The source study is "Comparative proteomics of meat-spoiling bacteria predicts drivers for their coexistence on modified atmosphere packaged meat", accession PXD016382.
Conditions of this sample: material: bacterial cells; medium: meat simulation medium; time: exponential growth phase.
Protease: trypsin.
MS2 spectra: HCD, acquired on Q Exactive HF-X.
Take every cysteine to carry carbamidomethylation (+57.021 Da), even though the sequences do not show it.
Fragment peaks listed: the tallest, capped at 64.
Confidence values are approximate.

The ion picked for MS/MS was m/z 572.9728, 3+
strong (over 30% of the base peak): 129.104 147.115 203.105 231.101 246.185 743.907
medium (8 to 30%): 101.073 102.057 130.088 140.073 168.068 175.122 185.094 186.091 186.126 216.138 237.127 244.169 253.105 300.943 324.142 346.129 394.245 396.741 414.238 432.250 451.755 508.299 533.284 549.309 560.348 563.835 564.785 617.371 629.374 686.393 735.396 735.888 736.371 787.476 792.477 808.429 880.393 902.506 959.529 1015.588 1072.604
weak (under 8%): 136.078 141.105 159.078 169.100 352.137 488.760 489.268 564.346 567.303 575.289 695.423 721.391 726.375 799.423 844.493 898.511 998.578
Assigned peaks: nothing assigned
Possible sequences: unassigned
Measured neutral mass: 1715.897 Da